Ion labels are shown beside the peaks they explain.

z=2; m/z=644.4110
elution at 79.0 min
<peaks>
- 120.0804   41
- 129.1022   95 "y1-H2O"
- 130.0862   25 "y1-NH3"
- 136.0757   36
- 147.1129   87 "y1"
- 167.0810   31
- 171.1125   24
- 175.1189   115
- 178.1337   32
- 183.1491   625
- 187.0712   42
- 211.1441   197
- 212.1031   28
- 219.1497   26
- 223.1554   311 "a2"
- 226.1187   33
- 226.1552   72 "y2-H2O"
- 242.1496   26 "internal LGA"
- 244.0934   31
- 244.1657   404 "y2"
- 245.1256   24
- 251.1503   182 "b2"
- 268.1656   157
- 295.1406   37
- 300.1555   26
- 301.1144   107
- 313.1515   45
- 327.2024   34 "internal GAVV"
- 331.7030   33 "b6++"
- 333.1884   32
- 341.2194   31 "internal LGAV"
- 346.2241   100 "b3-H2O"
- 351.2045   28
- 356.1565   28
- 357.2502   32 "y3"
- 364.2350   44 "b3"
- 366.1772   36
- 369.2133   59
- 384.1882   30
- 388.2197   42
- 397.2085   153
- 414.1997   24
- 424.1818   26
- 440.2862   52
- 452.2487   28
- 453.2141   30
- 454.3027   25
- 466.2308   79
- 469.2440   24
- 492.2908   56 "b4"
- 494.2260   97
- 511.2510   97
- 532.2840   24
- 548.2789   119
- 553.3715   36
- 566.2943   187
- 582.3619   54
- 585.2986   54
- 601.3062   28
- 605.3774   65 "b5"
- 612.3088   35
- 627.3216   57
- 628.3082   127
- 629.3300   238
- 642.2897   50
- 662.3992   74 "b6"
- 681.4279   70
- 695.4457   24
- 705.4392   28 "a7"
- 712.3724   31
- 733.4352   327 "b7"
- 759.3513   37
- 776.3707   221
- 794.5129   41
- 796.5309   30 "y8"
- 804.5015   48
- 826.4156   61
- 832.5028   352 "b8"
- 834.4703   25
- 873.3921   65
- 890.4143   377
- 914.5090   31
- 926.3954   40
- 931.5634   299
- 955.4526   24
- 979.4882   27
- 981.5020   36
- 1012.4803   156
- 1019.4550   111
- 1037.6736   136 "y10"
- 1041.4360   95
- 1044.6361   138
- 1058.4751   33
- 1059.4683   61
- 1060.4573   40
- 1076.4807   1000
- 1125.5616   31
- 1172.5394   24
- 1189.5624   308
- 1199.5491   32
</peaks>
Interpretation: HILQLGAVVIPK
Confidence: 98%
PTMs: none
Molecular formula: C61H106N16O14
Precursor mass error: +0.0 ppm
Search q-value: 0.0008
Precursor neutral mass: 1286.807 Da
Order not fixed by the main ion series: H1-I2

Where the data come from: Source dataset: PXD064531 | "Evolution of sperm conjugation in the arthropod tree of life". The sample was digested using trypsin. Instrument = Orbitrap Fusion Lumos.